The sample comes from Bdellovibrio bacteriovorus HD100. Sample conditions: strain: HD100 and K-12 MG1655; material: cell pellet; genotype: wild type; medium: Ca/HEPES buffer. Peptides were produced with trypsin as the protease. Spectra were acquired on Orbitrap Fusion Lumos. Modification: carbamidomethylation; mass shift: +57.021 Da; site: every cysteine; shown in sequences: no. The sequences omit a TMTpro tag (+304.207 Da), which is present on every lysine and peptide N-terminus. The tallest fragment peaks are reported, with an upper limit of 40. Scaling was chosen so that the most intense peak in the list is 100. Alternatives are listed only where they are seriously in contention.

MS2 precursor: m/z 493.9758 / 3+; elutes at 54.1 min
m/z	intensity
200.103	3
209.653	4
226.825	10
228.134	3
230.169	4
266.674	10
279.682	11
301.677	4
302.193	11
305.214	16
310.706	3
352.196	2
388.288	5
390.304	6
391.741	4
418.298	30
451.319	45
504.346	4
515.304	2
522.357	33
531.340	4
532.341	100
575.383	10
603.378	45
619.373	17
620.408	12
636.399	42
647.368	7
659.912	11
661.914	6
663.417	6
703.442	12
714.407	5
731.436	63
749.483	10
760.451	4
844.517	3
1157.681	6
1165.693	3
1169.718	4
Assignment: LNAQINAK
P(correct): 99%
Modified residues: only the fixed ones
Molecular formula: C53[13C]14H116N14[15N]4O18
Explained intensity: 77%
Bond coverage: 7 of 7
Protein: Membrane protein insertase YidC (yidC, Q6MGL3)
Organism: Bdellovibrio bacteriovorus
Identified fragments: 200.103 (internal AQ), 228.134 (internal IN), 305.214 (tag ion), 390.304 (a1), 418.298 (b1), 451.319 (y1), 504.346 (a2), 522.357 (y2), 532.341 (b2), 575.383 (a3), 603.378 (b3), 619.373 (y3-NH3), 636.399 (y3), 703.442 (a4), 714.407 (b4-NH3), 731.436 (b4), 749.483 (y4), 844.517 (b5)